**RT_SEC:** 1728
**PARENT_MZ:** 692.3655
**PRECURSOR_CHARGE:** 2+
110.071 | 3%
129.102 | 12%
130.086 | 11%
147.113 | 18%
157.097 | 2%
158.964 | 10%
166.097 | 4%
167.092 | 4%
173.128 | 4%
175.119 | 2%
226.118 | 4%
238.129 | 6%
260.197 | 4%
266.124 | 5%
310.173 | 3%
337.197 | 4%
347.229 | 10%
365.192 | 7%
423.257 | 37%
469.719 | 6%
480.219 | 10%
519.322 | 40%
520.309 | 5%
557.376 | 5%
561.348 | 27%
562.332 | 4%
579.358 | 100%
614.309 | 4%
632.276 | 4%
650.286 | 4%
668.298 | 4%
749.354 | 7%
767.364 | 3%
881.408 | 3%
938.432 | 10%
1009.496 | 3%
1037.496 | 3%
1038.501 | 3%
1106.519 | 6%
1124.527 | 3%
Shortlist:
#1 [Carbamidomethyl]-HAVDTSVNGVSIK (prob. 0.35)
#2 H[Carbamidomethyl]AVDTSVNGVSIK (prob. 0.30)
Measured neutral mass: 1382.716 Da
Peak assignments under the best match: 110.07 = Imm-H, 129.10 = y(1)-H2O, 130.09 = y(1)-NH3, 147.11 = y(1), 167.09 = a(1), 238.13 = a(2), 260.20 = y(2), 266.12 = b(2), 337.20 = a(3), 347.23 = y(3), 365.19 = b(3), 469.72 = b(9)²⁺, 480.22 = b(4), 650.29 = b(6)-H2O, 668.30 = b(6), 749.35 = b(7)-H2O, 767.36 = b(7), 881.41 = b(8), 938.43 = b(9), 1037.50 = b(10), 1038.50 = b(10) M+1, 1106.52 = b(11)-H2O, 1124.53 = b(11)

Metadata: Organism of origin: Mus musculus. The sample: strain: CD1; material: plasma; extract: heparin-bound fraction; health: normal pancreas. Peptides were produced with trypsin as the protease. These spectra were measured on Q Exactive.